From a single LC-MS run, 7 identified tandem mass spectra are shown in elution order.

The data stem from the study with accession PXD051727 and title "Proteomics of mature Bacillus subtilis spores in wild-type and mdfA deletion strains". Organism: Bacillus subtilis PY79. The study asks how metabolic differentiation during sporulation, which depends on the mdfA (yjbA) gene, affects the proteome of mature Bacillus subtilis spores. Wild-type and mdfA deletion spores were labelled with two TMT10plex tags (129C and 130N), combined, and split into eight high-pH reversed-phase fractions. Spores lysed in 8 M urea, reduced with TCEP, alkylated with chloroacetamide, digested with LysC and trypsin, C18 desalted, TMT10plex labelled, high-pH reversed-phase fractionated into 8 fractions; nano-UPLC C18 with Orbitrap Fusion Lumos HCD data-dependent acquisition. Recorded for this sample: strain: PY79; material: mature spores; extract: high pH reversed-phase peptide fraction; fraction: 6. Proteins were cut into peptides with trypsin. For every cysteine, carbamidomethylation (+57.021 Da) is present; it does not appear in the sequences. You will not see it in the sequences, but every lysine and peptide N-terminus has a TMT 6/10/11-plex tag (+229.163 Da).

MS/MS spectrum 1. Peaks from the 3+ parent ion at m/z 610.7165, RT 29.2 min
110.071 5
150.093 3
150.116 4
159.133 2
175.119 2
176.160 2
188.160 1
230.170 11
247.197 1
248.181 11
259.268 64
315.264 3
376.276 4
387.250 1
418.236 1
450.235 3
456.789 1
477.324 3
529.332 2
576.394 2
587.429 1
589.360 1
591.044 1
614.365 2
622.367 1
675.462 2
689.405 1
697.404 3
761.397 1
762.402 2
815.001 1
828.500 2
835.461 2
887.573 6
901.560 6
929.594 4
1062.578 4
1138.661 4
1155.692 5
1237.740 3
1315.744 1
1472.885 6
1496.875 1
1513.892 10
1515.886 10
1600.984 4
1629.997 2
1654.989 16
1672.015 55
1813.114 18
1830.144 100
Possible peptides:
  KGERPEVVTK (confidence 90%)
Error: -3.6 ppm; Explained intensity: 37%; Protein match: Putative Rieske 2Fe-2S iron-sulfur protein YhfW (yhfW, O07622); Residues: 212-221
Identified fragments: 230.170: whole tag, 376.276: y1, 387.250: b3 2+, 456.789: b4-NH3 2+, 477.324: y2, 529.332: y7 2+, 576.394: y3, 587.429: b1, 622.367: y9 2+, 675.462: y4, 901.560: y6, 929.594: b4, 1138.661: b6-NH3, 1155.692: b6, 1237.740: b7-NH3, 1830.144: prec

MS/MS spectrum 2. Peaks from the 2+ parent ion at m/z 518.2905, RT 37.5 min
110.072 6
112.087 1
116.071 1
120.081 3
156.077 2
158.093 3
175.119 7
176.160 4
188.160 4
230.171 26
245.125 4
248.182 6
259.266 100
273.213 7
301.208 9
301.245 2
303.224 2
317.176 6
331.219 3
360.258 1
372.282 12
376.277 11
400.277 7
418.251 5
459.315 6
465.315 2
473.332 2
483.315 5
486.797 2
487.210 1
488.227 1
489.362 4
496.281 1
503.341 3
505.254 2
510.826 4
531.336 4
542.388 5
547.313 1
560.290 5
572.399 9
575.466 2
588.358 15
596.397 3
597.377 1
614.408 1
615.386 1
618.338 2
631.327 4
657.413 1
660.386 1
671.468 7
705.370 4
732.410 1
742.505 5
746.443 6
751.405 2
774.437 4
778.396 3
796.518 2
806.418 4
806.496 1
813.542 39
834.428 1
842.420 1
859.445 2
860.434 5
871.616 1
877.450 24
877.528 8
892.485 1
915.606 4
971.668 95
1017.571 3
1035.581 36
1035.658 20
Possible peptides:
  TSIGWSR (confidence 90%)
Error: -4.6 ppm; Explained intensity: 21%; Protein match: Aryl-phospho-beta-D-glucosidase BglA (bglA, P42973); Residues: 86-92
Identified fragments: 112.087: imm. R-NH3, 158.093: y1-NH3, 175.119: y1, 230.171: whole tag, 245.125: y2-NH3, 303.224: a1, 331.219: b1, 418.251: b2, 488.227: y4-NH3, 503.341: a3, 505.254: y4, 531.336: b3, 588.358: b4, 618.338: y5, 705.370: y6, 746.443: a5, 774.437: b5, 1035.581: prec

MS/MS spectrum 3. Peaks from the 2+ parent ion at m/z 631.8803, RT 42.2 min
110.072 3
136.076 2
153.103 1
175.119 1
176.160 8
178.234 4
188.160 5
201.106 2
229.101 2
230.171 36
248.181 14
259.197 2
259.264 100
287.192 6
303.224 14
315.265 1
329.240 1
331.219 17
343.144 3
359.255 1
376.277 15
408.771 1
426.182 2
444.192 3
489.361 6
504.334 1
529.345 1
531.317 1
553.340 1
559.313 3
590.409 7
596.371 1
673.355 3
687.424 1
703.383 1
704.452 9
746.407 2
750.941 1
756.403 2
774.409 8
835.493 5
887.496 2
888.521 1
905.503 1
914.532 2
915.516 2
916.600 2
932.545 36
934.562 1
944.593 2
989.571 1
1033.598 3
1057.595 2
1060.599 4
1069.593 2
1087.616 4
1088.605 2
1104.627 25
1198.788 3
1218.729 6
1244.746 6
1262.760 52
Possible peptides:
  TPMNTLK (confidence 99%)
Error: -0.7 ppm; Explained intensity: 50%; Protein match: Carboxylesterase (est, O32232); Residues: 158-164
Identified fragments: 230.171: whole tag, 303.224: a1, 331.219: b1, 343.144: internal-PMN, 376.277: y1, 444.192: internal-PMNT, 489.361: y2, 531.317: a3, 559.313: b3, 590.409: y3, 673.355: b4, 687.424: y4-NH3, 704.452: y4, 746.407: a5, 774.409: b5, 835.493: y5, 887.496: b6, 914.532: y6-H2O, 915.516: y6-NH3, 932.545: y6, 1262.760: prec

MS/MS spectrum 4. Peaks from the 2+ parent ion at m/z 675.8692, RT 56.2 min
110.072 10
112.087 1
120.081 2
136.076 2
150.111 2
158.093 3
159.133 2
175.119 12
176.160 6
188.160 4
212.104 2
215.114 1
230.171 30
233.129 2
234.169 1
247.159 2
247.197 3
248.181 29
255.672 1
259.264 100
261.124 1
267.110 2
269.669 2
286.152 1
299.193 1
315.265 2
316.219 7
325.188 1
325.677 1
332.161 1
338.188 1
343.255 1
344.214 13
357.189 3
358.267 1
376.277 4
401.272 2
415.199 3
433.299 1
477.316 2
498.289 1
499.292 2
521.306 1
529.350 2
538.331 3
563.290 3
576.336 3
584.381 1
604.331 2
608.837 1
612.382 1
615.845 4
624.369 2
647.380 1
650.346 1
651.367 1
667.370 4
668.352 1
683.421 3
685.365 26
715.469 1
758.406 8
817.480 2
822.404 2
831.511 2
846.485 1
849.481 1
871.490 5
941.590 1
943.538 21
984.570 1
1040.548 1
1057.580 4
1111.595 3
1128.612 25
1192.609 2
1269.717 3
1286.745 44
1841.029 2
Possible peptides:
  NPYAM(+15.99)ILAGR (confidence 90%)
Error: -6.7 ppm; Explained intensity: 26%; Protein match: Bacillibactin exporter (ymfD, O31762); Residues: 93-102
Identified fragments: 112.087: imm. R-NH3, 136.076: imm. Y, 158.093: y1-NH3, 175.119: y1, 215.114: y2-NH3, 230.171: whole tag, 286.152: y3-NH3, 316.219: a1, 344.214: b1, 529.350: y5, 576.336: a3, 604.331: b3, 612.382: y6-CH4SO, 683.421: y7-CH4SO, 758.406: b5-CH4SO, 822.404: b5, 846.485: y8-CH4SO, 871.490: b6-CH4SO, 943.538: y9-CH4SO, 984.570: b7-CH4SO

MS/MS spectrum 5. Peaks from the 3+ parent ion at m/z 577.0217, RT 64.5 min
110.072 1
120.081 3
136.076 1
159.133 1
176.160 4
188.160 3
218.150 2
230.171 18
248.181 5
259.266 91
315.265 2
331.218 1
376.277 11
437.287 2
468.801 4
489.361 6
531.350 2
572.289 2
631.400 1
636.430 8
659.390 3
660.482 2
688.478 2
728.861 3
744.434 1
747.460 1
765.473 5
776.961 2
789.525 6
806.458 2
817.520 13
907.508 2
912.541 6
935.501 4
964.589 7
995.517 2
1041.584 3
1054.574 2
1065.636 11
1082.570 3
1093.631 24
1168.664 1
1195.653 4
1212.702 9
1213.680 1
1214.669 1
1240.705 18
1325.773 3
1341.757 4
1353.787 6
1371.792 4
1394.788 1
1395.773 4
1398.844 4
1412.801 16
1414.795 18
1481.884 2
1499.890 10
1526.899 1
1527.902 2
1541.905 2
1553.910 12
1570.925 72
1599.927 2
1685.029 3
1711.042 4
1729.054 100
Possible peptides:
  TKEFEFLK (confidence 99%)
Error: +0.1 ppm; Explained intensity: 46%; Protein match: 8-amino-7-oxononanoate synthase 1 (kbl, O31777); Residues: 2-9
Identified fragments: 120.081: imm. F, 230.171: whole tag, 331.218: b1, 376.277: y1, 489.361: y2, 636.430: y3, 660.482: a2, 688.478: b2, 747.460: y4-H2O, 765.473: y4, 789.525: a3, 817.520: b3, 912.541: y5, 964.589: b4, 1041.584: y6, 1065.636: a5, 1093.631: b5, 1212.702: a6, 1240.705: b6, 1353.787: b7, 1398.844: y7, 1729.054: prec

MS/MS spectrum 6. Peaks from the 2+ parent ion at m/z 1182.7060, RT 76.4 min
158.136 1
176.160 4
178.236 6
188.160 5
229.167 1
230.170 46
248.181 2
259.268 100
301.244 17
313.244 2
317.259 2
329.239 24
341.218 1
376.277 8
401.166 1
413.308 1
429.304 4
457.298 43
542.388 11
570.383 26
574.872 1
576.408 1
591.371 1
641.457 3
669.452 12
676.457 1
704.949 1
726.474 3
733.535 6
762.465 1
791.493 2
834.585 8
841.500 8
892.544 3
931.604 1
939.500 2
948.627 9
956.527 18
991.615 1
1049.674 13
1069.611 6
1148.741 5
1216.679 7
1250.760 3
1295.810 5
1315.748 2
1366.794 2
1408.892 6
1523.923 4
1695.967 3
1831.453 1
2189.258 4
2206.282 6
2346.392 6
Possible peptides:
  VQLVGDDLFVTNTKK (confidence 99%)
Error: -2.5 ppm; Explained intensity: 66%; Protein match: Enolase (eno, P37869); Residues: 309-323
Identified fragments: 230.170: whole tag, 301.244: a1, 329.239: b1, 341.218: internal-QLV, 376.277: y1, 401.166: internal-GDDL, 429.304: a2, 457.298: b2, 542.388: a3, 570.383: b3, 641.457: a4, 669.452: b4, 704.949: y8 2+, 726.474: b5, 733.535: y2, 762.465: y9 2+, 834.585: y3, 841.500: b6, 931.604: y4-NH3, 939.500: b7-NH3, 948.627: y4, 956.527: b7, 1049.674: y5, 1069.611: b8, 1148.741: y6, 1216.679: b9, 1295.810: y7, 1315.748: b10, 1408.892: y8, 1523.923: y9, 1695.967: y11

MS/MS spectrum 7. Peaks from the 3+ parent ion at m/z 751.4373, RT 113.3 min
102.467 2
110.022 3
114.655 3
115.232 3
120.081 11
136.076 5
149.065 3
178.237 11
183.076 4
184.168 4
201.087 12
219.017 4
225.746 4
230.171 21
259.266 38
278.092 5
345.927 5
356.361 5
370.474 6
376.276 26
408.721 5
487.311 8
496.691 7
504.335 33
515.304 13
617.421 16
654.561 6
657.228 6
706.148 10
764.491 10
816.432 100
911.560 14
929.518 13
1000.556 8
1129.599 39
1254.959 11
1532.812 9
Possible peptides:
  GVEVSDIAELVFFLQK (confidence 99%)
Error: +1.4 ppm; Explained intensity: 68%; Protein match: Uncharacterized protein YutG (yutG, O32124); Residues: 22-37
Identified fragments: 120.081: imm. F, 183.076: internal-AE-H2O, 201.087: internal-AE, 230.171: whole tag, 376.276: y1, 487.311: a3, 504.335: y2, 515.304: b3, 617.421: y3, 764.491: y4, 816.432: b6, 911.560: y5, 929.518: b7, 1000.556: b8, 1129.599: b9